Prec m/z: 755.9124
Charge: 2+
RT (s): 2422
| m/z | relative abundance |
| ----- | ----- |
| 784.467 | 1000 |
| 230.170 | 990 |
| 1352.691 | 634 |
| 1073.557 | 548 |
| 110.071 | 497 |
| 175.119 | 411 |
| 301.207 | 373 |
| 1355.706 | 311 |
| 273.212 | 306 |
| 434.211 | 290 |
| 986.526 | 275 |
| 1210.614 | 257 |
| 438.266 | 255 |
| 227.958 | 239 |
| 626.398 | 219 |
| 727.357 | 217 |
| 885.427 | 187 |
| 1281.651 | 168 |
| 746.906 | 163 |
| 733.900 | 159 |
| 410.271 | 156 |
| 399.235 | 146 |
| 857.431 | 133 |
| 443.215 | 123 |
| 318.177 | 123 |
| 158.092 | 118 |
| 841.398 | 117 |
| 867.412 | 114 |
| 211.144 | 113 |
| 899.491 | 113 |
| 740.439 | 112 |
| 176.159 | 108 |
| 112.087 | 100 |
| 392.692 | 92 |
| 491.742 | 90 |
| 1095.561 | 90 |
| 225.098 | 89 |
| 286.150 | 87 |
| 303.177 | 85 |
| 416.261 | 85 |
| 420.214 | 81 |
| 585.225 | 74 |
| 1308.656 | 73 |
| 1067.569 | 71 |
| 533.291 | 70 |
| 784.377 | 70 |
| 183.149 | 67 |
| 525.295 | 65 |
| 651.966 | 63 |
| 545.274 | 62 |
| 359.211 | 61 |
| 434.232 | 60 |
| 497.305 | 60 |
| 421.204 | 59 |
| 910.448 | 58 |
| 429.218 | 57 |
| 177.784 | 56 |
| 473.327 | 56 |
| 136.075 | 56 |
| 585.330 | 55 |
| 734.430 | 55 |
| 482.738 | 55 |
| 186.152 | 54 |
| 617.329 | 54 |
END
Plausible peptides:
  [TMT6plex]-AHSSDGTPLLGAR (prob. 99%)
Monoisotopic mass: 1509.8102 Da | Mass error: +0.0 ppm | Explained intensity: 73% | Bond coverage: 11 of 12 | Protein: Chorion peroxidase (Pxt, Q9VEG6) | Residues: 278-290 | Taxon: Drosophila melanogaster | Precursor neutral mass: 1509.810 Da | Order not shown by the fragments: G11-A12
Assignments:
m/z 784.467: y8
m/z 230.170: intact tag
m/z 1073.557: y11
m/z 110.071: imm. H
m/z 175.119: y1
m/z 301.207: b1
m/z 273.212: a1
m/z 434.211: b7-H2O^2
m/z 986.526: y10
m/z 1210.614: y12
m/z 438.266: b2
m/z 626.398: y6
m/z 727.357: b5
m/z 885.427: b7
m/z 746.906: prec-H2O^2
m/z 410.271: a2
m/z 399.235: y4-NH3
m/z 857.431: a7
m/z 443.215: b7^2
m/z 158.092: y1-NH3
m/z 867.412: b7-H2O
m/z 211.144: int PL
m/z 899.491: y9
m/z 112.087: imm. R-NH3
m/z 392.692: b6^2
m/z 491.742: b8^2
m/z 1095.561: b9
m/z 225.098: int HS
m/z 286.150: y3-NH3
m/z 303.177: y3
m/z 416.261: y4
m/z 1067.569: a9
m/z 784.377: b6
m/z 183.149: int PL-CO
m/z 525.295: b3
m/z 497.305: a3
m/z 482.738: b8-H2O^2

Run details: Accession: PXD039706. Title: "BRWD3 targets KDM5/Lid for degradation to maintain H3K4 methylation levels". The sample material stems from Drosophila melanogaster. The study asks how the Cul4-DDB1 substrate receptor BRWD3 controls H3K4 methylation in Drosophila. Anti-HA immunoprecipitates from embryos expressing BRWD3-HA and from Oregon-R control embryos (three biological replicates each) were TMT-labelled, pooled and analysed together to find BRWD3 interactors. Experimental condition: material: embryos; time: 18-24 h after egg laying; extract: anti-HA immunoprecipitation; mixed conditions: BRWD3-HA IP and Oregon-R control IP, 3 replicates each. Digestion: trypsin. MS instrument: Orbitrap Fusion | fragmentation: HCD.